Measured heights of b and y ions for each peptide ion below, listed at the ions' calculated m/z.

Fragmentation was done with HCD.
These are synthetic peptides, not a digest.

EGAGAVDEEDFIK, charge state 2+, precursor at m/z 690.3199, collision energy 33
1193.568 | 8 y11
1122.531 | 35 y10
1065.510 | 15 y9
994.473 | 67 y8
895.404 | 100 y7
780.377 | 27 y6
651.335 | 14 y5
522.292 | 13 y4
485.235 | 2 b6
448.206 | 13 y7^2
407.265 | 23 y3
386.167 | 9 b5
315.130 | 10 b4
260.197 | 12 y2
258.108 | 8 b3
187.071 | 30 b2
147.113 | 29 y1

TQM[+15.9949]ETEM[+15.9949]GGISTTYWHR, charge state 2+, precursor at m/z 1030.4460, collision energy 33
506.192 | 37 b4
377.149 | 70 b3
230.114 | 26 b2
175.119 | 100 y1

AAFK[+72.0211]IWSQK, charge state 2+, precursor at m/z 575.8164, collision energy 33
1008.551 | 48 y7
861.483 | 66 y6
789.429 | 3 b6
661.367 | 100 y5
603.350 | 3 b5
548.283 | 87 y4
504.779 | 19 y7^2
490.266 | 22 b4
431.245 | 8 y6^2
362.203 | 77 y3
290.150 | 8 b3
275.171 | 17 y2
147.113 | 30 y1
143.081 | 23 b2

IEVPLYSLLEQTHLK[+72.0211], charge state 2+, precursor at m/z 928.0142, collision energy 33
1612.895 | 4 y13
1513.826 | 35 y12
1416.773 | 14 y11
1303.689 | 34 y10
1285.704 | 5 b11
1140.626 | 39 y9
1053.594 | 15 y8
940.510 | 29 y7
827.426 | 22 y6
806.951 | 3 y13^2
757.417 | 15 y12^2
652.348 | 3 y10^2
570.817 | 3 y9^2
439.255 | 4 b4
342.202 | 9 b3
243.134 | 100 b2
110.071 | 14 imm(H)

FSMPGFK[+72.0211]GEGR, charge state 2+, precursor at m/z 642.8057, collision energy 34
1137.536 | 7 y10
1050.504 | 9 y9
919.463 | 100 y8
822.410 | 31 y7
765.389 | 9 y6
618.321 | 13 y5
525.755 | 6 y9^2
460.235 | 78 y8^2
418.204 | 18 y4
411.709 | 2 y7^2
383.198 | 3 y6^2
361.183 | 2 y3
235.108 | 16 b2
232.140 | 10 y2
175.119 | 16 y1

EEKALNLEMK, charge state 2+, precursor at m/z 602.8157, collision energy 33
818.444 | 73 y7
747.407 | 94 y6
634.323 | 100 y5
571.309 | 6 b5
458.225 | 17 b4
387.187 | 21 b3
374.207 | 1 y6^2
343.179 | 1 b6^2
278.153 | 10 y2
259.092 | 1 b2
147.113 | 8 y1

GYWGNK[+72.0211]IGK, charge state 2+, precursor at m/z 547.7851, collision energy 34
874.478 | 54 y7
778.352 | 1 b6
688.399 | 100 y6
631.377 | 17 y5
578.236 | 1 b5
517.334 | 13 y4
464.193 | 3 b4
437.743 | 7 y7^2
407.171 | 3 b3
317.218 | 21 y3
221.092 | 10 b2
204.134 | 32 y2
147.113 | 10 y1

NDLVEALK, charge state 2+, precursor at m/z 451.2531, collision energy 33
787.456 | 17 y7
672.429 | 39 y6
559.345 | 100 y5
460.277 | 69 y4
343.161 | 20 b3
331.234 | 44 y3
260.197 | 35 y2
230.077 | 55 b2
147.113 | 55 y1

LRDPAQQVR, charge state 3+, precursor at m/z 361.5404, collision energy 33
553.309 | 15 b5
530.305 | 38 y4
482.272 | 28 b4
402.246 | 39 y3
385.219 | 100 b3
274.187 | 23 y2
270.192 | 7 b2
193.113 | 9 b3^2
175.119 | 82 y1

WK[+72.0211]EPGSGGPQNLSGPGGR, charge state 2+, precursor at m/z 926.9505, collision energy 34
1467.686 | 15 b14
1466.698 | 27 y16
1337.656 | 100 y15
1240.603 | 11 y14
1183.581 | 8 y13
1096.549 | 18 y12
1039.528 | 10 y11
982.506 | 14 y10
885.454 | 2 y9
757.395 | 8 y8
670.320 | 1 b5
669.331 | 20 y15^2
643.352 | 8 y7
530.268 | 20 y6
516.245 | 20 b3
491.757 | 1 y10^2
443.236 | 15 y5
443.230 | 15 y9^2
387.203 | 27 b2
386.215 | 9 y4
232.140 | 2 y2
175.119 | 9 y1

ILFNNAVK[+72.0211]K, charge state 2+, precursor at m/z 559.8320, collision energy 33
1005.573 | 24 y8
892.489 | 100 y7
745.420 | 47 y6
631.377 | 18 y5
517.334 | 12 y4
503.290 | 3 y8^2
446.748 | 5 y7^2
446.297 | 23 y3
374.244 | 2 b3
373.214 | 7 y6^2
347.229 | 56 y2
227.175 | 43 b2
147.113 | 29 y1

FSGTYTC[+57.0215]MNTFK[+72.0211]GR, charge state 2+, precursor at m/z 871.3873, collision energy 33
1507.667 | 14 y12
925.456 | 97 y7
794.416 | 100 y6
680.373 | 48 y5
579.325 | 39 y4
432.257 | 52 y3
393.177 | 10 b4
292.129 | 7 b3
235.108 | 46 b2
232.140 | 79 y2
175.119 | 82 y1

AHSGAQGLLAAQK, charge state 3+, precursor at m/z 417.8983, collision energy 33
835.442 | 2 b9
722.358 | 25 b8
700.435 | 16 y7
643.414 | 7 y6
609.274 | 89 b7
552.253 | 10 b6
530.330 | 88 y5
424.194 | 48 b5
417.246 | 100 y4
361.683 | 1 b8^2
353.157 | 20 b4
346.208 | 54 y3
305.141 | 5 b7^2
296.135 | 17 b3
276.630 | 7 b6^2
275.171 | 25 y2
265.668 | 4 y5^2
212.601 | 1 b5^2
209.103 | 52 b2
147.113 | 42 y1

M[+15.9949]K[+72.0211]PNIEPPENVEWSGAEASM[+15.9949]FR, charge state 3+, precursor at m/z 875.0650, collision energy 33
1286.547 | 22 y11
1157.504 | 29 y10
971.425 | 34 y9
911.907 | 28 y16^2
884.393 | 35 y8
801.381 | 66 b6
348.159 | 40 b2
175.119 | 100 y1